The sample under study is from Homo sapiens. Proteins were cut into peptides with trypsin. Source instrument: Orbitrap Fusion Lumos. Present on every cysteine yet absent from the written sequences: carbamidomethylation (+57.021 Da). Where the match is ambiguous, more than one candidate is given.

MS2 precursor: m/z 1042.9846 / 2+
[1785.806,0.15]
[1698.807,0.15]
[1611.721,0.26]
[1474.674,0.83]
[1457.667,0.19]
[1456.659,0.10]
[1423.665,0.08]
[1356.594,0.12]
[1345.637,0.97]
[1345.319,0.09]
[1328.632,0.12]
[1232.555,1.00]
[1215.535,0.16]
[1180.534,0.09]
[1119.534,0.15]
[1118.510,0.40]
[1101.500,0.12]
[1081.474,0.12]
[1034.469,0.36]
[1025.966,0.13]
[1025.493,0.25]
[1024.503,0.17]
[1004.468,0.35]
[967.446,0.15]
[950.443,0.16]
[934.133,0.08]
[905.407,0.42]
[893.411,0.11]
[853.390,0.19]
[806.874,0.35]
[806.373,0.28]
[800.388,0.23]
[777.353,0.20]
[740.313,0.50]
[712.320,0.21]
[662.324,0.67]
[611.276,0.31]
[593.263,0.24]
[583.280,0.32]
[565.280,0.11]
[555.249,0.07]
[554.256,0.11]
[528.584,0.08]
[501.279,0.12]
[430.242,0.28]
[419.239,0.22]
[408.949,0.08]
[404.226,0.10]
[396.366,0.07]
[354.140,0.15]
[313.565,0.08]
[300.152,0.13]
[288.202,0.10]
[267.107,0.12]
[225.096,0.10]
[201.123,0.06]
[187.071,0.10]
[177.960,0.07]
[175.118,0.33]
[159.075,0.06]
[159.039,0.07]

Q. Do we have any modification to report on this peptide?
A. The answer is no.

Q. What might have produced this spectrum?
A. {"GEISSHELNNVQDNEMLR": 0.99}

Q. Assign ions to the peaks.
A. 175.12 y1, 288.20 y2, 419.24 y3, 662.32 y5, 777.35 y6, 905.41 y7, 1004.47 y8, 1118.51 y9, 1232.56 y10, 1345.64 y11, 1474.67 y12, 1611.72 y13, 806.37 y13 2+, 1698.81 y14, 1785.81 y15, 893.41 y15 2+, 187.07 b2, 300.15 b3, 611.28 b6, 740.31 b7, 853.39 b8, 967.45 b9, 1081.47 b10, 1180.53 b11, 1423.67 b13, 712.32 b13 2+, 1101.50 y9-NH3, 1215.54 y10-NH3, 1328.63 y11-NH3, 1456.66 y12-H2O, 1457.67 y12-NH3, 593.26 b6-H2O, 159.08 a2, 583.28 a6, 1034.47 p-NH3 2+, 201.12 int IS, 225.10 int SH, 267.11 int HE, 354.14 int SHE, 806.87 y13 2+ isotope

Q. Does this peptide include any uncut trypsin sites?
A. None were missed.

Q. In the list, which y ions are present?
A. y1, y2, y3, y5, y6, y7, y8, y9, y10, y11, y12, y13, y14 and y15.

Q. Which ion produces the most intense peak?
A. m/z 1232.555 corresponds to y10, i.e. the last 10 residues (NNVQDNEMLR), charge 1+.

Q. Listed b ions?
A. b2, b3, b6, b7, b8, b9, b10, b11 and b13.